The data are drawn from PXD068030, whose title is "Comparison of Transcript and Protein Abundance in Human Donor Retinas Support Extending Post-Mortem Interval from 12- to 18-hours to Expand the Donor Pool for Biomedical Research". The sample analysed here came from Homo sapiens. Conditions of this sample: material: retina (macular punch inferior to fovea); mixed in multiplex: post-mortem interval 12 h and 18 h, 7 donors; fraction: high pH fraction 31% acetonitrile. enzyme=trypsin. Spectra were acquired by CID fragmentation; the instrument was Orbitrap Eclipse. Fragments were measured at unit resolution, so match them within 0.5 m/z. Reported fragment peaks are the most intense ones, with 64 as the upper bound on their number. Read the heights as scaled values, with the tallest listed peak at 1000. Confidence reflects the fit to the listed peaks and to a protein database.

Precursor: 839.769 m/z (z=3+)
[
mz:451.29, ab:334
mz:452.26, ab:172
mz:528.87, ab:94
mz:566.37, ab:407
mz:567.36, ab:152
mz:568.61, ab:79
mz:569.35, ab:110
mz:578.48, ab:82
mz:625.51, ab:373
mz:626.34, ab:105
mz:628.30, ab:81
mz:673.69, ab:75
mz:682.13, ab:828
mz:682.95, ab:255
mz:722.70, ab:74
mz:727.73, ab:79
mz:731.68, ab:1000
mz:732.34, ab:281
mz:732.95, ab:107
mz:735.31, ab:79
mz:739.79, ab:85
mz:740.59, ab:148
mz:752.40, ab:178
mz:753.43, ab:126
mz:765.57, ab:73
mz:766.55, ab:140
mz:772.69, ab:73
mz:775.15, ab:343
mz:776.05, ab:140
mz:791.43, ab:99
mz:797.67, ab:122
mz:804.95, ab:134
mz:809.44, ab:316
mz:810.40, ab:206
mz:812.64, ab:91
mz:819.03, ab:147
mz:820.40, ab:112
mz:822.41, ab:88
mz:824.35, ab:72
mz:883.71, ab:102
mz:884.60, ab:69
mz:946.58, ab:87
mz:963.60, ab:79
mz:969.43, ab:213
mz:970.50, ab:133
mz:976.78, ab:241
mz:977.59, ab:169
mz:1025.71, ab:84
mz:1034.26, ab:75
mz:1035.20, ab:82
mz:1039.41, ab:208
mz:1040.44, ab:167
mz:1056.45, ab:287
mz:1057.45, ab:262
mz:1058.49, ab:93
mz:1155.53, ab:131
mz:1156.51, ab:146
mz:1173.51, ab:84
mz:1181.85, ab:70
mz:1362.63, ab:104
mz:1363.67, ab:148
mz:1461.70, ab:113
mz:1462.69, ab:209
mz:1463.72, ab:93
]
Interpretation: [+304.2071]-FSPNSSN[+0.9840]PIIVSC[+57.0215]GWDK[+304.2071]
Posterior probability: 80%
Other possibilities: [+304.2071]-FSPN[+0.9840]SSNPIIVSC[+57.0215]GWDK[+304.2071] (confidence 15%)
Protein match: Small ribosomal subunit protein RACK1 (RACK1, P63244)
Location: 156-172
Organism: Homo sapiens
Observed mass: 2516.285 Da
Peak assignments (top candidate): 731.68 b11^2, 682.13 b10^2, 566.37 y2, 625.51 b9^2, 775.15 b12^2, 451.29 y1, 809.44 y4, 1056.45 y6, 732.34 b4-H2O, 976.78 b15^2, 969.43 y5, 1039.41 b7 or y6-NH3, 810.40 y4 iso1, 752.40 y3, 567.36 y2 iso1, 1363.67 y9-H2O, 970.50 y5 iso1, 1155.53 y7, 797.67 y11^2, 1461.70 b11 or y10-NH3, 820.40 b5-NH3, 1362.63 b10, 883.71 b14^2, 791.43 y4-H2O, 528.87 y6^2, 739.79 y10^2, 578.48 y7^2, 735.31 y3-NH3, 1034.26 b16^2